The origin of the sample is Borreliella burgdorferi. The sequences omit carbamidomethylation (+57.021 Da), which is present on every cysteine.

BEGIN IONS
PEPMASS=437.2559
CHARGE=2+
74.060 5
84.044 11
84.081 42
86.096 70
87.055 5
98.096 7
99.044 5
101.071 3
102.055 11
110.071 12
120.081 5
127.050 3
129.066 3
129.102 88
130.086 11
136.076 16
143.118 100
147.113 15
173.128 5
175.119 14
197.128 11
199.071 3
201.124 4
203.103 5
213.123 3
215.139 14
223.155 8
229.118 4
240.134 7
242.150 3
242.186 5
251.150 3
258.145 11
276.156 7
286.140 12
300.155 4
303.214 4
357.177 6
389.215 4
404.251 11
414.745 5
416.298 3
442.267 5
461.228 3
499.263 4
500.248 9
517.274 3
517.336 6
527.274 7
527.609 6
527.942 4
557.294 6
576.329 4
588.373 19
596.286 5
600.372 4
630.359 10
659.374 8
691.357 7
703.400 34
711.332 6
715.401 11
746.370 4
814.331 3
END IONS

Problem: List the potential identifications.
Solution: {"(+42.01)-DKALEKK": "99%"}

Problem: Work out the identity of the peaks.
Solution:
84.044: imm. E-H2O
84.081: imm. K-NH3
86.096: imm. L/I
102.055: imm. E
129.102: y1-H2O
130.086: y1-NH3
147.113: y1
258.145: a2
286.140: b2
300.155: b5(2+)
357.177: b3
404.251: y3
442.267: int. KALE
517.336: y4
588.373: y5

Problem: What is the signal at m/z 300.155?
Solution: The signal at m/z 300.155 is annotated b5(2+): the first 5 residues (DKALE), charge 2+.

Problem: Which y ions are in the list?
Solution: y1, y3, y4 and y5.